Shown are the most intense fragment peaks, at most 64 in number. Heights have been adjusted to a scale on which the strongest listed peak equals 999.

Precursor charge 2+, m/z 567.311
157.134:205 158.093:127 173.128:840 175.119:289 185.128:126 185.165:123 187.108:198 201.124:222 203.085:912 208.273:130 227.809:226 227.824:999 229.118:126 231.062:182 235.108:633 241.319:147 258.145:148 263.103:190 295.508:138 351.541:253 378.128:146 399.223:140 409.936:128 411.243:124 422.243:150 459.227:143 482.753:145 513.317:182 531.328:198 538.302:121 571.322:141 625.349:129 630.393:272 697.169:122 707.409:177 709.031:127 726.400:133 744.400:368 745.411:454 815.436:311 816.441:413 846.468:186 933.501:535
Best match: SLSTDVVTGVR (confident)
Mods: none
Formula: C47H84N14O18
Calculated monoisotopic mass: 1132.6088 Da
Intensity explained: 27%
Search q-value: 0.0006
Order taken from the database: S1-L2, T4-D5, V7-V10
Ion assignments:
- y1-17, 158.093
- a2, 173.128
- y1, 175.119
- b2, 201.124
- VTG internal, 258.145
- y5-18, 513.317
- y5, 531.328
- y6, 630.393
- y8, 846.468
- y9, 933.501

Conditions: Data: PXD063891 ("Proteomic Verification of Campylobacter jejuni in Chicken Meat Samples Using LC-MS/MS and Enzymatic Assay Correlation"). Colonies lysed in urea or SDS loading buffer with heat, short SDS-PAGE stacking into one band, in-gel trypsin digestion, desalting; nanoLC C18 20-min gradient, Orbitrap Exploris 240 positive mode DDA. Conditions of this sample: material: bacterial colonies isolated from retail chicken meat; medium: selective agar, microaerobic, 37 °C; extract: whole-cell lysate, in-gel trypsin digest. Digestion of the proteins employed trypsin. Instrument for these spectra: Orbitrap Exploris 240.